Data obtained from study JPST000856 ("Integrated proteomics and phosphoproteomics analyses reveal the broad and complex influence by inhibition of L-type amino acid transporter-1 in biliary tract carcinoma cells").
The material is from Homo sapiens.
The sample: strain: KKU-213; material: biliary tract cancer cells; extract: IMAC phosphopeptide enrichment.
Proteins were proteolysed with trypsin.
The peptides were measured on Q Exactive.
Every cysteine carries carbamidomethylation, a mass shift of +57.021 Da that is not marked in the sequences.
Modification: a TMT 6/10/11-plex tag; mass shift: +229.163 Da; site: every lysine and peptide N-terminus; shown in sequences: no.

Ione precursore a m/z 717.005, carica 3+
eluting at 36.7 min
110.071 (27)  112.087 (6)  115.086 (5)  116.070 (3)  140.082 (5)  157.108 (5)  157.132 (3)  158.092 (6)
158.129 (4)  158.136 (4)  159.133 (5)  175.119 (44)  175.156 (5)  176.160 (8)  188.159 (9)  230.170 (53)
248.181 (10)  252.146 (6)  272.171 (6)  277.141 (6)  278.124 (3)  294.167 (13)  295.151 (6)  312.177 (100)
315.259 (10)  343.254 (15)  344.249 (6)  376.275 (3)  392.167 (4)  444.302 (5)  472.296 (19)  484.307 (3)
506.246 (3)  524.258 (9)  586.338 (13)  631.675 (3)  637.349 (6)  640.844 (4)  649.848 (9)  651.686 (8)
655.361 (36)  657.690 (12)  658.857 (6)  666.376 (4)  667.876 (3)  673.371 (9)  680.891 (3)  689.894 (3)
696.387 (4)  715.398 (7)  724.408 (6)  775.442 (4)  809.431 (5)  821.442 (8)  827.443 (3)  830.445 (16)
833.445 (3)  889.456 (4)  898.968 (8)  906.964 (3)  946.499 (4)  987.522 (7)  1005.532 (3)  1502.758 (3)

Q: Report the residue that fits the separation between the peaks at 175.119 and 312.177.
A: Spacing 137.058 -> histidine (H), residue mass 137.059.

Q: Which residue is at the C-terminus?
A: Arginine (R)

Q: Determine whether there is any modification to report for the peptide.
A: Yes. To report: phosphorylation on S4 and phosphorylation on S10.

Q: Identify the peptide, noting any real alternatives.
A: LENS(+79.97)PGHGKS(+79.97)PDHR
Reliability: near certain, 99%

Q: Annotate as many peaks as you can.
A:
  110.071 Imm-H
  112.087 Imm-R-NH3
  157.108 y1-H2O+
  158.092 y1-NH3+
  175.119 y1+
  230.170 tag ion
  294.167 y2-H2O+
  295.151 y2-NH3+
  312.177 y2+
  315.259 a1+
  343.254 b1+
  444.302 a2+
  472.296 b2+
  506.246 y4-H2O+
  524.258 y4+
  586.338 b3+
  649.848 y10-H3PO4++
  655.361 b4-H3PO4+
  680.891 b9-H3PO4++
  809.431 b6-H3PO4+
  946.499 b7-H3PO4+

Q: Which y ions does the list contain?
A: y1, y2 and y4.